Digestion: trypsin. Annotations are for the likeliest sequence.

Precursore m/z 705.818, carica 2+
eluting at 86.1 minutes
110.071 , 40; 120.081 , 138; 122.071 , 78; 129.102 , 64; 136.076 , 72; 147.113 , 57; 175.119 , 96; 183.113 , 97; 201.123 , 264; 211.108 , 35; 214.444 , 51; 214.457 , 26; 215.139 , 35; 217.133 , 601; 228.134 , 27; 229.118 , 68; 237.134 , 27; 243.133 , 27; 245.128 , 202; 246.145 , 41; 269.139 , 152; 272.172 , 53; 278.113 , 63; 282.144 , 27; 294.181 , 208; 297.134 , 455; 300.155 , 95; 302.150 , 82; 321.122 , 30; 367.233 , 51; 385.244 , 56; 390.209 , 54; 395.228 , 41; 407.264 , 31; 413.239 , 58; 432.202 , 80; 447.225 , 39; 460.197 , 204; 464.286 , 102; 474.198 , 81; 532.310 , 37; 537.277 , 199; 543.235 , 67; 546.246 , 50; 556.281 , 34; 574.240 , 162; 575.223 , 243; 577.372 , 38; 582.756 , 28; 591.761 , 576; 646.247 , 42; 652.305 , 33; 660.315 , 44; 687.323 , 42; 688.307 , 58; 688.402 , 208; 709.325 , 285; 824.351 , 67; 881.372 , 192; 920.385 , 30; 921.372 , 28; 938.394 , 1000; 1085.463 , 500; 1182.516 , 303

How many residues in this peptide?
The peptide is 13 residues long.

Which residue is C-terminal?
Arginine [R].

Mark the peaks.
175.12: y1, 390.21: y3, 537.28: y4, 652.31: y5, 709.33: y6, 824.35: y7, 881.37: y8, 938.39: y9, 1085.46: y10, 543.24: y10^2, 1182.52: y11, 591.76: y11^2, 229.12: b2, 920.39: y9-H2O, 921.37: y9-NH3, 582.76: y11-H2O^2, 211.11: b2-H2O, 201.12: a2, 217.13: internal PF-CO, 245.13: internal PF, 302.15: internal PFG, 474.20: internal PFGGD, 120.08: immonium F

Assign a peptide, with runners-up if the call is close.
1. EVPFGGDGDFSQR [99%]

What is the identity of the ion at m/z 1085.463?
The ion y10 gives the peak at m/z 1085.463; it corresponds to the last 10 residues (FGGDGDFSQR), charge 1+.